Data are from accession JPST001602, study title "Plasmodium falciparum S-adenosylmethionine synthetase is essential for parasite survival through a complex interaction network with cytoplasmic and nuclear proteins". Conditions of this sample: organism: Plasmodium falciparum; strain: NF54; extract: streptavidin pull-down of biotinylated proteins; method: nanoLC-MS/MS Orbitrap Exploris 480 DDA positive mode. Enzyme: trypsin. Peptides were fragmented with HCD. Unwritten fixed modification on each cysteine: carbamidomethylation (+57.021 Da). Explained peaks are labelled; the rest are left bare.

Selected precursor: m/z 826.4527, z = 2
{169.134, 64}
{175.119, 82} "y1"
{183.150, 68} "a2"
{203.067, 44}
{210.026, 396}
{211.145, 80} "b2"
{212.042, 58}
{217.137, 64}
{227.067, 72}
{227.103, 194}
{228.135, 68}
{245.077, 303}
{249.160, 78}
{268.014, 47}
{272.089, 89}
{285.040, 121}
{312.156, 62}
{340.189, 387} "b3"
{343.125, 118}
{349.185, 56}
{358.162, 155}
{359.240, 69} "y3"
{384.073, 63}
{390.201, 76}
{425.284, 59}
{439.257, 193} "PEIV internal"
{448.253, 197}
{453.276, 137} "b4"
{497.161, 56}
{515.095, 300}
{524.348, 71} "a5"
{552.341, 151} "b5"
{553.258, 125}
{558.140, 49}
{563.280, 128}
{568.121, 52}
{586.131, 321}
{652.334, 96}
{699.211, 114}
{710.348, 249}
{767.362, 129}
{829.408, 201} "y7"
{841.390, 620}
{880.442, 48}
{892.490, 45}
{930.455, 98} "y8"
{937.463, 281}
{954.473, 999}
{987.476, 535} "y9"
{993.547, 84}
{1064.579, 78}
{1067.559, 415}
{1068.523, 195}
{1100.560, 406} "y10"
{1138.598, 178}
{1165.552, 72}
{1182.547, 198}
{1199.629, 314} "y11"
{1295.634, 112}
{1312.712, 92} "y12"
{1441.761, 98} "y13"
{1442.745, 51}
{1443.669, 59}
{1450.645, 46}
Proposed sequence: IPEIVIGTPEEDALR (secure, 99%)
Calculated mass: 1650.8829 Da; Share of listed intensity explained: 28%; Order not shown by the fragments: I1-P2, P9-D12, A13-L14
Looks chimeric with: EDILNMGIDVYNEK, 2+, precursor 826.90. Ions: b2 at 245.077; b3 at 358.162; y3 at 390.201; y5 at 652.334; y6 at 767.362; y7 at 880.442; y8 at 937.463; y10 at 1182.547; y11 at 1295.634